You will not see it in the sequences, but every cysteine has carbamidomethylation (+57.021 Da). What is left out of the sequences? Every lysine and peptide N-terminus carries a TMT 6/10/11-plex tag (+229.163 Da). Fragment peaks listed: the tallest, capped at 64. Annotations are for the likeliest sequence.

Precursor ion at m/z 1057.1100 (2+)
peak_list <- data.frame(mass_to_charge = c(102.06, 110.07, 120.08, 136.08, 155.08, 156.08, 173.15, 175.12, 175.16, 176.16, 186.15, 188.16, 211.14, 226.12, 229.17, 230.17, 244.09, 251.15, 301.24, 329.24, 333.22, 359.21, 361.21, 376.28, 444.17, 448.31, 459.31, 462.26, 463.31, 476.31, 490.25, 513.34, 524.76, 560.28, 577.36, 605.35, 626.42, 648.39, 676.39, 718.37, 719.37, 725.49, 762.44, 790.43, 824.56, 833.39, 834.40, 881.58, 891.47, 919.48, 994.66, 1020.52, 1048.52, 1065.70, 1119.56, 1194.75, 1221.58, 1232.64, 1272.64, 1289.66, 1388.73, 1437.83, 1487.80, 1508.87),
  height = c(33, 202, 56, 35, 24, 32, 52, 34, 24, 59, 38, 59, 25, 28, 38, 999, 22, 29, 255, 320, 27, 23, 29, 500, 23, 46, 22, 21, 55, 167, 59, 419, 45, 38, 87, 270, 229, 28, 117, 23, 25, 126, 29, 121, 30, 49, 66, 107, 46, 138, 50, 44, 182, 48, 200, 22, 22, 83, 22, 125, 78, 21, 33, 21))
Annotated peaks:
y1 +K 376.28
y2 +H 513.34
y3 +L 626.42
y4 +V 725.49
y5 +V 824.56
y6 +G 881.58
y7 +L 994.66
y8 +A 1065.70
y9 +E 1194.75
y11 +NE 1437.83
y12 +A 1508.87
b1 +V 329.24
b2 +F 476.31
b3 +E 605.35
b4 +A 676.39
b5 +N 790.43
b6 +E 919.48
b7 +E 1048.52
b8 +A 1119.56
b9 +L 1232.64
b10 +G 1289.66
b11 +V 1388.73
b12 +V 1487.80
b10-17 1272.64
a1 301.24
a2 448.31
a3 577.36
a4 648.39
a5 762.44
a6 891.47
a7 1020.52
internal-NE 244.09
internal-LH 251.15
internal-EANE 444.17
imm E 102.06
imm H 110.07
imm F 120.08
tag ion 230.17
Possible peptides:
* VFEANEEALGVVLHK: 99%
Mods: only the fixed ones; Molecular formula: C91[13C]8H159N21[15N]2O27; Monoisotopic mass: 2112.1985 Da; Mass error: +3.3 ppm; Intensity explained: 85%; Backbone bonds with an ion: 14 of 14; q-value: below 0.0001; Observed mass: 2112.205 Da; Order not fixed by the main ion series: none

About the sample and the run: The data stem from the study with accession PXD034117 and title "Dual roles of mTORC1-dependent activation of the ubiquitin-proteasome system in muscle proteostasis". Origin (species): Mus musculus. Conditions of this sample: material: skeletal muscle. Enzyme: trypsin. Analysis was carried out on Q Exactive HF.